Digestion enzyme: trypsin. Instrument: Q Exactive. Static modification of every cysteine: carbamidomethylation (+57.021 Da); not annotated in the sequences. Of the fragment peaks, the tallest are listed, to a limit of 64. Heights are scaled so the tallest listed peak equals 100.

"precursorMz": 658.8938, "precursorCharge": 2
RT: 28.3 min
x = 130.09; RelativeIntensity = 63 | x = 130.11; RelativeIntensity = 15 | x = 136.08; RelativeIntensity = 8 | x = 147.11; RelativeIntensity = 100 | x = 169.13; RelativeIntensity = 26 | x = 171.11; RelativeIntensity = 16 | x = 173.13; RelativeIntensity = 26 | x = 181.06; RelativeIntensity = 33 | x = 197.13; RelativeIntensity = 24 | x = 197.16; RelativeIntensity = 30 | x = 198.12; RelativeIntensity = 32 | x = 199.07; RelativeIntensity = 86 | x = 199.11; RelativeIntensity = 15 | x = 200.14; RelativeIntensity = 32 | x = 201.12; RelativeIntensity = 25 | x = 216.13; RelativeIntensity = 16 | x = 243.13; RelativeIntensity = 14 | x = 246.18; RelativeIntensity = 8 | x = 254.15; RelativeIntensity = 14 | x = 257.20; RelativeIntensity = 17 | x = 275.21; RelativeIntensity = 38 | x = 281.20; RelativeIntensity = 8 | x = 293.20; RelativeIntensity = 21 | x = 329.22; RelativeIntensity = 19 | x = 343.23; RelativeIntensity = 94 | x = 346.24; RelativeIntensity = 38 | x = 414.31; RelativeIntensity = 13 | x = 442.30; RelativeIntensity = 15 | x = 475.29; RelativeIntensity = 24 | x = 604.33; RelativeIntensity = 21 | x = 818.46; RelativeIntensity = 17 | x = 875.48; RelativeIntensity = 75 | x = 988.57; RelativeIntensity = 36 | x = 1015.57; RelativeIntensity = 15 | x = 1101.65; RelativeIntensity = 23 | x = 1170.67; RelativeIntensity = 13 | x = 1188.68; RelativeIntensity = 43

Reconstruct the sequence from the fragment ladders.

Precursor neutral mass is 1315.773 Da (m/z 658.8938, charge state 2+).

y-ion ladder, read starting at the C-terminus, from H2O plus a proton (19.018):
y1 147.11: +128.09 = K
y2 275.21: +128.10 = K
y3 346.24: +71.03 = A
y4 475.29: +129.05 = E
y5 604.33: +129.04 = E
y7 818.46: +214.13 = a gap that may be L/I + T (this step gives no order)
y8 875.48: +57.02 = G
y9 988.57: +113.09 = L/I
y10 1101.65: +113.08 = L/I
y11 1188.68: +87.03 = S
Delta (MH+ - last y): 128.10 = K

The b series goes from the N-terminus, and its starting value is a proton (1.007):
b2 216.13: +215.12 = a gap that may be K + S (this step gives no order)
b3 329.22: +113.09 = L/I
b4 442.30: +113.08 = L/I
b ion 1170.67: +728.37 = an unassigned stretch
(MH+ - H2O) less the final b ion: 128.10 = K

That gives KSLLG(214.13 Da)EEAKK; these steps do not settle the rest. Leu and Ile weigh the same, so both are written L.

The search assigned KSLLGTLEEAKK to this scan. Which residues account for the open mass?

214.13 Da is TL, whose residues add up to 214.132.
The whole peptide comes to 1315.771 Da, against 1315.773 measured.

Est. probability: 0.99
Explained peaks:
y1-NH3	130.09
y1	147.11
LG internal	171.11
SL-CO internal	173.13
b2-H2O	198.12
b2-NH3	199.11
AK internal	200.14
SL internal	201.12
b2	216.13
LE internal	243.13
y2-H2O	257.20
y2	275.21
b3	329.22
y3	346.24
a4	414.31
b4	442.30
y4	475.29
y5	604.33
y7	818.46
y8	875.48
y9	988.57
y10	1101.65
b11	1170.67
y11	1188.68